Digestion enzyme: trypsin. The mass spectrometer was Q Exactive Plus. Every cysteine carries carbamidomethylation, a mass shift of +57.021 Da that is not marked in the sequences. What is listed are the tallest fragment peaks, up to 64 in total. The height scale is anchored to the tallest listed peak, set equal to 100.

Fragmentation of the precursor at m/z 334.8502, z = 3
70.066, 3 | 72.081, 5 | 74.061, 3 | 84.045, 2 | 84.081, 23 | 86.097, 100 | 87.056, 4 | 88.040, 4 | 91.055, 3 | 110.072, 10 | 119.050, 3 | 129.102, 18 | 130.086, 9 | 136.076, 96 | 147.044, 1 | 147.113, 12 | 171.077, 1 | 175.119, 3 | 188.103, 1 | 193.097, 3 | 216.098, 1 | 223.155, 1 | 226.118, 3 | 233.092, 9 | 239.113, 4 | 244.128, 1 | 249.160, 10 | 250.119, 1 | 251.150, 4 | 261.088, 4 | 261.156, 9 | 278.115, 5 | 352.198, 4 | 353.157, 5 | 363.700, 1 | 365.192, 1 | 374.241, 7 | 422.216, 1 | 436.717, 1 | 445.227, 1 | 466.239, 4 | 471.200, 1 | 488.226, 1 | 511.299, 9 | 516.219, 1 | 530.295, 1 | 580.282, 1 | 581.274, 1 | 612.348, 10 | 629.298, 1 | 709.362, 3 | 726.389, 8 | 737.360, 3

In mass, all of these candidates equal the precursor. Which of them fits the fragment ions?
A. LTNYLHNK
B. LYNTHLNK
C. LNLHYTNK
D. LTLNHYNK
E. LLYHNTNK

B

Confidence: secure, 99%
Labelled peaks:
ion	m/z
y1^2+	74.061
immonium K-NH3	84.081
immonium L/I	86.097
immonium N	87.056
immonium H	110.072
y1-H2O	129.102
y1-NH3	130.086
immonium Y	136.076
y1	147.113
internal-NT-CO	188.103
internal-NT	216.098
internal-HL-CO	223.155
internal-TH	239.113
y2-NH3	244.128
a2	249.160
internal-YN-CO	250.119
internal-HL	251.150
y2	261.156
internal-YN	278.115
internal-THL	352.198
internal-NTH	353.157
y6^2+	363.700
internal-HLN	365.192
y3	374.241
y7-NH3^2+	436.717
y7^2+	445.227
internal-NTHL	466.239
y4	511.299
internal-YNTH	516.219
y5	612.348
b5	629.298
y6-NH3	709.362
y6	726.389